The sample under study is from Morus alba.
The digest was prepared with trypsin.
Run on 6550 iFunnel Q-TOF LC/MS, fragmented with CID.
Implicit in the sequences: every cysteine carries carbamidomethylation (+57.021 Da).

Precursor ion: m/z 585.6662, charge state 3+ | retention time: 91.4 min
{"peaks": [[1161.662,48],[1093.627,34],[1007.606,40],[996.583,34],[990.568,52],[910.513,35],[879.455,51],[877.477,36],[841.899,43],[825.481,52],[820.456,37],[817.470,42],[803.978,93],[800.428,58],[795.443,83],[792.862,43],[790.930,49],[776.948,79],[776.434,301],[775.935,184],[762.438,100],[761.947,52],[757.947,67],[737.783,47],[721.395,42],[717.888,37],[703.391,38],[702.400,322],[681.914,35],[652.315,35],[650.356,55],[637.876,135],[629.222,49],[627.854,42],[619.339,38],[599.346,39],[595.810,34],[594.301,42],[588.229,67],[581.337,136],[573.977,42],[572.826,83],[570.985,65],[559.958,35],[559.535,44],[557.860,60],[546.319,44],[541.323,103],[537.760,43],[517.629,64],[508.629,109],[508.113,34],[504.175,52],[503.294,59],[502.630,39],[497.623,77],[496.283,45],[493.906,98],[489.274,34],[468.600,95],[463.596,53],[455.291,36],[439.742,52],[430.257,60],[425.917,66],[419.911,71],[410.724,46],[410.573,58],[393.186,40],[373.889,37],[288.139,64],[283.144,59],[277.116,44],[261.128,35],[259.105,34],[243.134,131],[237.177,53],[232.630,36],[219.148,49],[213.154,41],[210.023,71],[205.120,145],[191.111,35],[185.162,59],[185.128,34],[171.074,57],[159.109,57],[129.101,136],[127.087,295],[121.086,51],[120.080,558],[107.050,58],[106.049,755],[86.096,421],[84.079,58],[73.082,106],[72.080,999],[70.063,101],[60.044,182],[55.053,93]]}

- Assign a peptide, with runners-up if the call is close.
  VGIGHVSIGGLK(+43.01)IEFVS, fairly confident

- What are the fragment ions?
  imm. V 72.080
y1 106.049
imm. F 120.080
imm. L/I 86.096
b14^2 702.400
b15^2+i 776.434
b15^2 775.935
imm. S 60.044
y2 205.120
b12^2 581.337
a2 129.101
b13^2 637.876
int IE 243.134
imm. V+i 73.082
b12-17^2 572.826
b7 650.356
y7^2 439.742
b16^2 825.481
b11 990.568
y15-18^2 790.930
b12 1161.662
int EF 277.116
y5 594.301
b9 820.456
b5^2 232.630
b10 877.477
int GLK(+43.01)I 455.291
int EF-18 259.105

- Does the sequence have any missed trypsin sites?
  No.

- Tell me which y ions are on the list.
  y1, y2, y5 and y7.

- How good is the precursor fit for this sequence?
  The computed m/z is 585.6648; the error is therefore +2.3 ppm.

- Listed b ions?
  b5, b7, b9, b10, b11, b12, b13, b14, b15 and b16.